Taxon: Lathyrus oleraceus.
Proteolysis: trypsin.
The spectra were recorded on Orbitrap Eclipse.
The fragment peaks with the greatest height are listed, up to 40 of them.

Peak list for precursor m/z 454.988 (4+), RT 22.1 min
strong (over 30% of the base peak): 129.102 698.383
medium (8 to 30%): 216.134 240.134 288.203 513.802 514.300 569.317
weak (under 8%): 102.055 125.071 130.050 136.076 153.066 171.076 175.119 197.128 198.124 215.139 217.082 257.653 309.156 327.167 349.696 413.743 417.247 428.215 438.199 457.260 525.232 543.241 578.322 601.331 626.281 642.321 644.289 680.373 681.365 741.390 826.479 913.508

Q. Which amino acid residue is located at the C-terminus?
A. That is arginine (R).

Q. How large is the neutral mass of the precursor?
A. Neutral mass: 1815.923 Da; formula: (m/z − 1.00728) × 4.

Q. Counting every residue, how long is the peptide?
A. 16 residues long.

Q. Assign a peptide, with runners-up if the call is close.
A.
- EKSESTELSKPSPEIR	0.99

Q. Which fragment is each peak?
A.
mz,ion
175.119,y1
288.203,y2
417.247,y3
514.300,y4
257.653,y4^2+
601.331,y5
698.383,y6
349.696,y6^2+
826.479,y7
413.743,y7^2+
913.508,y8
457.260,y8^2+
513.802,y9^2+
578.322,y10^2+
680.373,y6-18
569.317,y10-18^2+
240.134,b2-18
327.167,b3-18
543.241,b5-18
644.289,b6-18
102.055,a1
198.124,int. KS-18
216.134,int. KS
217.082,int. SE

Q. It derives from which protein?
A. Protein TRIGALACTOSYLDIACYLGLYCEROL 5, chloroplastic (KIW84_051389, A0A9D4WJW9, Pisum sativum), residues 77 to 92.

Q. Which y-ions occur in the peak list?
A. y1, y2, y3, y4, y5, y6, y7, y8, y9 and y10.

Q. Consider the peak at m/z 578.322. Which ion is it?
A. That's y10^2+ at m/z 578.322, in other words the last 10 residues (ELSKPSPEIR), charge 2+.